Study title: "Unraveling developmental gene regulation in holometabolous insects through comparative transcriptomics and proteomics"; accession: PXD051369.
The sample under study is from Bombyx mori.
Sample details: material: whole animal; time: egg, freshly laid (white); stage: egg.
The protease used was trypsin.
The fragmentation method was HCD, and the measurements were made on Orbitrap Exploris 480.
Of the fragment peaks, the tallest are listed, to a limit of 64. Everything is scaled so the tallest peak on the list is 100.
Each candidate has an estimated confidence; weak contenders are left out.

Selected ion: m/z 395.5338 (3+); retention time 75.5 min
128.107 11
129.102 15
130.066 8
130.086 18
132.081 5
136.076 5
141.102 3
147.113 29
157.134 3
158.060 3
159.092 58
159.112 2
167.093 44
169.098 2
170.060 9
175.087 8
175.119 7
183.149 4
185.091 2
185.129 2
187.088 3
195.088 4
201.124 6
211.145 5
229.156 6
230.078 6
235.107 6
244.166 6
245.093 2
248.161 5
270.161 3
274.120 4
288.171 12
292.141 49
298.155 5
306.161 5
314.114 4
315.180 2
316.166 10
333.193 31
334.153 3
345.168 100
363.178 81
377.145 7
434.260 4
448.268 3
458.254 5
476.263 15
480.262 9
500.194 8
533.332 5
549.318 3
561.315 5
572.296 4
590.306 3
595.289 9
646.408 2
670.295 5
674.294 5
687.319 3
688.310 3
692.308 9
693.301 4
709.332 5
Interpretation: H[Carbamidomethyl]PALNDFWK
Chance of being right: 0.55
Lower-ranked matches: [Carbamidomethyl]-HPALNDFWK (confidence 0.30)
The doubt is over which residue is modified.
Organism: Bombyx mori
Observed mass: 1183.580 Da
Annotated peaks (top candidate): b3-H2O = 345.168 | b3 = 363.178 | W immonium = 159.092 | b2 = 292.141 | a1 = 167.093 | y2 = 333.193 | y1 = 147.113 | y1-NH3 = 130.086 | y1-H2O = 129.102 | b4 = 476.263 | y2-NH3 = 316.166 | y3 = 480.262 | y5-NH3 = 692.308 | y4 = 595.289 | int NDF = 377.145 | int ND = 230.078 | int FW-CO = 306.161 | y5 = 709.332 | b4-H2O = 458.254 | b5-H2O = 572.296 | a4 = 448.268 | int FW = 334.153 | b5 = 590.306 | b6-NH3 = 688.310 | int AL-CO = 157.134 | b6-H2O = 687.319 | int PA-CO = 141.102 | y2-H2O = 315.180 | int AL = 185.129 | int PA = 169.098